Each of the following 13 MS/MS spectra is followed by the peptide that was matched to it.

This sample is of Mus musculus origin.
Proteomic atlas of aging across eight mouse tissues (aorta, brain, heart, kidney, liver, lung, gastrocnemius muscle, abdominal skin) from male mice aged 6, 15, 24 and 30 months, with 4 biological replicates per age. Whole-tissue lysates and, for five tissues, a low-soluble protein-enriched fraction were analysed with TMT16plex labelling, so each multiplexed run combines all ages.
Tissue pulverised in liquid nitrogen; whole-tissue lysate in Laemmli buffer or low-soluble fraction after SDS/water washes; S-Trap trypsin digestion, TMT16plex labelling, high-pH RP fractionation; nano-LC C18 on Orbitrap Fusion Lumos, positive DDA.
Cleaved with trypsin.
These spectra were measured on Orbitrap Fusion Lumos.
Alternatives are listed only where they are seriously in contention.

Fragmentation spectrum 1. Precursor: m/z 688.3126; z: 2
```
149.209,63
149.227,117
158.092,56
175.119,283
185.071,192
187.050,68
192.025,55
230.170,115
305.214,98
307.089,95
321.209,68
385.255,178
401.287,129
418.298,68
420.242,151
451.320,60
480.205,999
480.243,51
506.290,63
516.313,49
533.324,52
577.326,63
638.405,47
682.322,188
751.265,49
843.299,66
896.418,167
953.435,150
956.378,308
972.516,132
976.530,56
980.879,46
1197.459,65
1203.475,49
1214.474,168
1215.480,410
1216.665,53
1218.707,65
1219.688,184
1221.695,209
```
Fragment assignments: 175.119 = y1; 480.205 = y4; 843.299 = y7; 956.378 = y8; 420.242 = b1; 533.324 = b2; 682.322 = b3; 896.418 = b5; 953.435 = b6; 158.092 = y1-NH3; 307.089 = y2-NH3; 305.214 = intact tag
Proposed peptide: [+304.2071]-DIC[+45.9877]VDGVC[+45.9877]R (0.90)
Observed mass: 1374.611 Da

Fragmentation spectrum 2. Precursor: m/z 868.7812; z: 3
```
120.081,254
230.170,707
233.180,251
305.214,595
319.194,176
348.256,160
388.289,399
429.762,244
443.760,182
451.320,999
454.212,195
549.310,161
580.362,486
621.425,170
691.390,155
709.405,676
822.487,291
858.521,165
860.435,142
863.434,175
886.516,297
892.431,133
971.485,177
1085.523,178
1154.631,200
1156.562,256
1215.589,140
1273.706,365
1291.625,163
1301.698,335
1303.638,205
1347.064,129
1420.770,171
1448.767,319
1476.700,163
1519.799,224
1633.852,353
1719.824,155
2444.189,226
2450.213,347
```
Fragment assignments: 451.320 = y1; 580.362 = y2; 709.405 = y3; 822.487 = y4; 971.485 = y5; 1085.523 = y6; 1156.562 = y7; 1303.638 = y8; 454.212 = b1; 886.516 = b2; 443.760 = b2^2; 549.310 = b4^2; 1154.631 = b5; 1301.698 = b6; 1448.767 = b7; 1519.799 = b8; 1633.852 = b9; 691.390 = y3-H2O; 858.521 = a2; 1273.706 = a6; 1420.770 = a7; 120.081 = imm. F; 305.214 = intact tag
Proposed peptide: [+304.2071]-C[+45.9877]K[+304.2071]PNGFFANC[+45.9877]IEEK[+304.2071] (0.90)
Observed mass: 2603.322 Da

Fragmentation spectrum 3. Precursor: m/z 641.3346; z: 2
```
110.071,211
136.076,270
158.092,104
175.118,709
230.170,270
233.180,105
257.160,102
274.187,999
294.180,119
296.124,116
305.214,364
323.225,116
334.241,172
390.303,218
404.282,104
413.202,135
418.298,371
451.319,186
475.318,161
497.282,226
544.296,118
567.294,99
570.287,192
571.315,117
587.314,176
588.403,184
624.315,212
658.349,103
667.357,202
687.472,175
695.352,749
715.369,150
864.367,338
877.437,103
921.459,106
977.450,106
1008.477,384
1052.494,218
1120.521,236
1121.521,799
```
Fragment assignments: 175.118 = y1; 274.187 = y2; 587.314 = y5; 658.349 = y6; 715.369 = y7; 864.367 = y8; 418.298 = b1; 567.294 = b2; 624.315 = b3; 695.352 = b4; 1008.477 = b7; 158.092 = y1-NH3; 257.160 = y2-NH3; 570.287 = y5-NH3; 390.303 = a1; 667.357 = a4; 413.202 = internal PSEV; 305.214 = intact tag
Proposed peptide: [+304.2071]-LC[+45.9877]GAPSEVR (0.90)
Observed mass: 1280.655 Da

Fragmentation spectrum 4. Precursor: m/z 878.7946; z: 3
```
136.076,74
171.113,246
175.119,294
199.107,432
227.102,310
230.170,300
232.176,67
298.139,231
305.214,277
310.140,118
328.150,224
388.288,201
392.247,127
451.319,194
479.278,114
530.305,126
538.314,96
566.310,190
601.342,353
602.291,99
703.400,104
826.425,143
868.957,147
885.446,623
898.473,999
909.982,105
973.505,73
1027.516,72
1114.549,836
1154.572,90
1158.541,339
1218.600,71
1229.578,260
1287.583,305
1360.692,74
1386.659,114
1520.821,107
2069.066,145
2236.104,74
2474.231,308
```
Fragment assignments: 175.119 = y1; 530.305 = y5; 601.342 = y6; 898.473 = y9; 1027.516 = y10; 1114.549 = y11; 1229.578 = y12; 2069.066 = y16; 392.247 = b1; 479.278 = b2; 566.310 = b3; 826.425 = b5; 703.400 = b7^2; 1520.821 = b8; 868.957 = b10^2; 538.314 = a3; 171.113 = internal GI; 199.107 = internal EP-CO; 227.102 = internal EP; 298.139 = internal EPA; 136.076 = imm. Y; 305.214 = intact tag
Proposed peptide: (+304.21)-SSSPYFK(+304.21)DSEPAEAGGIQR (0.99)
Observed mass: 2633.362 Da

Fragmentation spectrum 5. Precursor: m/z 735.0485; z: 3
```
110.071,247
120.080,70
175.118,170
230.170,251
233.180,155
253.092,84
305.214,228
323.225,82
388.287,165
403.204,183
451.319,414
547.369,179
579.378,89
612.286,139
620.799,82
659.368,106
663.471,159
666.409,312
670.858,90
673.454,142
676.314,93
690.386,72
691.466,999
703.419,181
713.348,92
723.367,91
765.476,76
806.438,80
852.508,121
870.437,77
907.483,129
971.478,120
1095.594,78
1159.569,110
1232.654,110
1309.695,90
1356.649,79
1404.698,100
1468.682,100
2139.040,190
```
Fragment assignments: 451.319 = y1; 579.378 = y2; 666.409 = y3; 765.476 = y4; 852.508 = y5; 1095.594 = y7; 1232.654 = y8; 723.367 = b4; 870.437 = b5; 971.478 = b6; 612.286 = b8^2; 676.314 = b9^2; 659.368 = b4-CH4SO; 806.438 = b5-CH4SO; 907.483 = b6-CH4SO; 1159.569 = b8-CH4SO; 110.071 = imm. H; 120.080 = imm. F; 305.214 = intact tag
Proposed peptide: (+304.21)-M(+15.99)VGDFTHDQSVSQK(+304.21) (0.99)
Observed mass: 2202.124 Da

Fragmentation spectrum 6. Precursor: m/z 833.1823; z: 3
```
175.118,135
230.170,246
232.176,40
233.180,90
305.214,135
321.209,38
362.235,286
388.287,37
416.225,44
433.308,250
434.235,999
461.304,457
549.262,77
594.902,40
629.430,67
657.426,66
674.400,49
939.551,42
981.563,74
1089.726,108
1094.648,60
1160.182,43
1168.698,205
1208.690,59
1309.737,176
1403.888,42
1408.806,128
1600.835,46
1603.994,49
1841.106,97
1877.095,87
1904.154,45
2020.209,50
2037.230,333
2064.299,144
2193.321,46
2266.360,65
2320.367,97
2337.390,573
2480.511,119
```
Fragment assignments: 175.118 = y1; 434.235 = y4; 549.262 = y5; 981.563 = y6; 1094.648 = y7; 1208.690 = y8; 1309.737 = y9; 1408.806 = y10; 1841.106 = y11; 2037.230 = y13; 362.235 = b1; 461.304 = b2; 657.426 = b4; 1089.726 = b5; 594.902 = b6^2; 1403.888 = b8; 2064.299 = b11; 416.225 = y4-H2O; 2020.209 = y13-NH3; 433.308 = a2; 629.430 = a4; 305.214 = intact tag
Proposed peptide: (+304.21)-GVPVK(+304.21)VTNIK(+304.21)DGTTR (0.99)
Observed mass: 2496.525 Da

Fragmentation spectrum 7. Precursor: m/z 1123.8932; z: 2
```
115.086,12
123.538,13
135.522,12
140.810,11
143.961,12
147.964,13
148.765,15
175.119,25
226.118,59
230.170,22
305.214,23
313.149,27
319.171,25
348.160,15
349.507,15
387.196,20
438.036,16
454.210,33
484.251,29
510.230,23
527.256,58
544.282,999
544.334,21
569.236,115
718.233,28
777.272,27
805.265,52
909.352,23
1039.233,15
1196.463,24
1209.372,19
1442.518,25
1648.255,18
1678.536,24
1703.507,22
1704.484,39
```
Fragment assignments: 175.119 = y1; 319.171 = y3; 544.282 = y5; 909.352 = y8; 1196.463 = y11; 1442.518 = y13; 1678.536 = y15; 454.210 = b1; 569.236 = b2; 718.233 = b3; 805.265 = b4; 1209.372 = b8; 1703.507 = b12; 527.256 = y5-NH3; 777.272 = a4; 226.118 = internal PQ; 313.149 = internal PQS; 305.214 = intact tag
Proposed peptide: [+304.2071]-C[+45.9877]DC[+45.9877]SPC[+45.9877]GTETC[+45.9877]DPQSGR (0.90)
Observed mass: 2245.772 Da

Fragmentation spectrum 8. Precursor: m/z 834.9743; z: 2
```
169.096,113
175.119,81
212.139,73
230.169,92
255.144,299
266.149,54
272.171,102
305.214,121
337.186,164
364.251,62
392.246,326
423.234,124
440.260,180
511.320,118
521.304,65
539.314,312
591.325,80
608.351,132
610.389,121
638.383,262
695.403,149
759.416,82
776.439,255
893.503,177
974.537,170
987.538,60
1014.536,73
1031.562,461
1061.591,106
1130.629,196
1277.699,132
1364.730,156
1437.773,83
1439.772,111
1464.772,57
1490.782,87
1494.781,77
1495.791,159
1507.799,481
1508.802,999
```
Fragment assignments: 175.119 = y1; 272.171 = y2; 440.260 = y4; 608.351 = y6; 776.439 = y8; 974.537 = y10; 1031.562 = y11; 1130.629 = y12; 1277.699 = y13; 392.246 = b1; 539.314 = b2; 638.383 = b3; 695.403 = b4; 893.503 = b6; 1061.591 = b8; 255.144 = y2-NH3; 423.234 = y4-NH3; 591.325 = y6-NH3; 759.416 = y8-NH3; 1014.536 = y11-NH3; 521.304 = b2-H2O; 364.251 = a1; 511.320 = a2; 610.389 = a3; 169.096 = internal PA; 266.149 = internal PAP; 337.186 = internal PAPA; 305.214 = intact tag
Proposed peptide: (+304.21)-SFVGPTPAPAPAPR (0.99)
Observed mass: 1667.934 Da

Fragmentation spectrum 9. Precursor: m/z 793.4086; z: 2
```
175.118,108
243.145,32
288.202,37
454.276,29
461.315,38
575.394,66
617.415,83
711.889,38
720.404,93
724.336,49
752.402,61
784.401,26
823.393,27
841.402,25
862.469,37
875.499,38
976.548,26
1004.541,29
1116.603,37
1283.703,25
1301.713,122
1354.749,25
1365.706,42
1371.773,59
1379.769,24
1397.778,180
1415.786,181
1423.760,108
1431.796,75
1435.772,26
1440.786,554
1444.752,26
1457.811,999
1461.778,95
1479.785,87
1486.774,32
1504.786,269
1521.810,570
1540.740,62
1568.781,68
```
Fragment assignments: 175.118 = y1; 288.202 = y2; 461.315 = b1; 617.415 = b2; 875.499 = b4; 1004.541 = b5; 976.548 = a5; 784.401 = parent-H2O^2
Proposed peptide: (+304.21)-RREEEM(+15.99)M(+15.99)IR (0.90)
Observed mass: 1584.803 Da

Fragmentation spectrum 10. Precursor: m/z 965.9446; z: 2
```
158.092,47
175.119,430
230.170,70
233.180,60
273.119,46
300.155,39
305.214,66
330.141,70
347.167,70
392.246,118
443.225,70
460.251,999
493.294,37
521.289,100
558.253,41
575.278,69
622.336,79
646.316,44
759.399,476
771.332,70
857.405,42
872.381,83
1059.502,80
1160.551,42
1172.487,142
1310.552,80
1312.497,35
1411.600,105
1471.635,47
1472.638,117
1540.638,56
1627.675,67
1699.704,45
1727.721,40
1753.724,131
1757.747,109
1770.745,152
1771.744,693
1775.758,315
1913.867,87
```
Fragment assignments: 175.119 = y1; 347.167 = y3; 460.251 = y4; 575.278 = y5; 646.316 = y6; 759.399 = y7; 1059.502 = y10; 1160.551 = y11; 392.246 = b1; 521.289 = b2; 622.336 = b3; 771.332 = b4; 872.381 = b5; 1172.487 = b8; 1471.635 = b11; 158.092 = y1-NH3; 273.119 = y2-NH3; 330.141 = y3-NH3; 443.225 = y4-NH3; 558.253 = y5-NH3; 857.405 = y8-NH3; 493.294 = a2; 300.155 = internal DLA; 305.214 = intact tag
Proposed peptide: [+304.2071]-SETC[+45.9877]TGQDLADLGDR (0.90)
Observed mass: 1929.875 Da

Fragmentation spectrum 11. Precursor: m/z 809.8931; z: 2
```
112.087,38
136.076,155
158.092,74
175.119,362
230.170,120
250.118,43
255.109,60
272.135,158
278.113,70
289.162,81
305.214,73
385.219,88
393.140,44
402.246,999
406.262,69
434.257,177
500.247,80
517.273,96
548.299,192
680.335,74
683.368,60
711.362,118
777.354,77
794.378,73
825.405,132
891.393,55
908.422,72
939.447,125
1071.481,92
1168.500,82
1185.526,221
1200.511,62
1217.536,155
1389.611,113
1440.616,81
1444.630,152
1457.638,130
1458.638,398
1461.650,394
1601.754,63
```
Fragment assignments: 175.119 = y1; 289.162 = y2; 402.246 = y3; 517.273 = y4; 680.335 = y5; 794.378 = y6; 908.422 = y7; 1071.481 = y8; 1185.526 = y9; 434.257 = b1; 548.299 = b2; 711.362 = b3; 825.405 = b4; 939.447 = b5; 1217.536 = b7; 158.092 = y1-NH3; 272.135 = y2-NH3; 385.219 = y3-NH3; 500.247 = y4-NH3; 777.354 = y6-NH3; 891.393 = y7-NH3; 1168.500 = y9-NH3; 1200.511 = b7-NH3; 406.262 = a1; 683.368 = a3; 250.118 = internal NY-CO; 278.113 = internal NY; 393.140 = internal NYD; 112.087 = imm. R-NH3; 136.076 = imm. Y; 305.214 = intact tag
Proposed peptide: (+304.21)-ENYNNYDLNR (0.99)
Observed mass: 1617.772 Da

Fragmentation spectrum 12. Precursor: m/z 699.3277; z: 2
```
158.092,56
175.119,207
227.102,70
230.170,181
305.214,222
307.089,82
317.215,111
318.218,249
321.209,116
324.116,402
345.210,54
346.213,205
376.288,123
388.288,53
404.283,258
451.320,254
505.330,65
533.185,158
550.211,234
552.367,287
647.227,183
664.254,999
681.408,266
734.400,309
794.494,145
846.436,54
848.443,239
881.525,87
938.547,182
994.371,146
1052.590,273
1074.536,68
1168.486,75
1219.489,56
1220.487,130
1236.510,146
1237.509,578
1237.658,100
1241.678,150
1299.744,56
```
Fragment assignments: 175.119 = y1; 324.116 = y2; 550.211 = y4; 664.254 = y5; 994.371 = y8; 404.283 = b1; 505.330 = b2; 734.400 = b4; 848.443 = b5; 1074.536 = b7; 158.092 = y1-NH3; 307.089 = y2-NH3; 533.185 = y4-NH3; 647.227 = y5-NH3; 376.288 = a1; 227.102 = internal PE; 305.214 = intact tag
Proposed peptide: [+304.2071]-VTNDNPEC[+45.9877]R (0.90)
Observed mass: 1396.641 Da

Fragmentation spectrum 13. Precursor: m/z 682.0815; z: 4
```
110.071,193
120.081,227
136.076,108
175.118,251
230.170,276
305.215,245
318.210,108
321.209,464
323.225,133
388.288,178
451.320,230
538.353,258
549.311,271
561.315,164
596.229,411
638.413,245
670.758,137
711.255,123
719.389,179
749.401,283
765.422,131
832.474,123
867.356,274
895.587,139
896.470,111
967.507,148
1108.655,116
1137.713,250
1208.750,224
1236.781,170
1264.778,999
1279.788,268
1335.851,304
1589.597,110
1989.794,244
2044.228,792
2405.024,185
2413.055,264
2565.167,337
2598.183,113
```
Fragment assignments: 175.118 = y1; 596.229 = y5; 711.255 = y6; 867.356 = y7; 895.587 = b3; 1137.713 = b5; 1208.750 = b6; 1279.788 = b7; 305.215 = intact tag
Proposed peptide: [+304.2071]-K[+304.2071]GTIEAAVSEC[+45.9877]DRDSGQC[+45.9877]R (0.90)
Observed mass: 2724.297 Da